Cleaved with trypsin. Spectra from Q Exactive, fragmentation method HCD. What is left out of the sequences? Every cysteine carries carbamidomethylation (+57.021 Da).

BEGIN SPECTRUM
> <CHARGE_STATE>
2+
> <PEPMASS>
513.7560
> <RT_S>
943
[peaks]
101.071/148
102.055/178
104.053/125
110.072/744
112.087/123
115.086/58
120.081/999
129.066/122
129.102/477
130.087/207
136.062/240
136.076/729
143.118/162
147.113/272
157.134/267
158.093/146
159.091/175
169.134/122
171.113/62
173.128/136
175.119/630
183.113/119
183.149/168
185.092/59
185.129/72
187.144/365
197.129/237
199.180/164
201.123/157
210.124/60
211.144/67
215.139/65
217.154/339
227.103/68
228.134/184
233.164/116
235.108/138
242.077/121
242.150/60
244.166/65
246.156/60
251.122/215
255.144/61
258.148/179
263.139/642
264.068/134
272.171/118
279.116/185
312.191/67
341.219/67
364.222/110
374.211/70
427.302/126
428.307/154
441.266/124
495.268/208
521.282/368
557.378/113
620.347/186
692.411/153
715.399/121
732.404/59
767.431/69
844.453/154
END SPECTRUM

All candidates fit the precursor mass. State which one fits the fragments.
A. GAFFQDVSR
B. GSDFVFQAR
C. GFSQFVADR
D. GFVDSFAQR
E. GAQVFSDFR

Best fit: B
b and y ions matched to peaks: 2 for A, 6 for B, 1 for C, 3 for D and 2 for E.

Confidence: very high
Peak labels: Imm-Q (101.071) | Imm-R-17 (112.087) | Imm-F (120.081) | y1-17 (158.093) | y1 (175.119) | b3-18 (242.077) | y2 (246.156) | y3 (374.211) | y4 (521.282) | y5 (620.347) | y6 (767.431)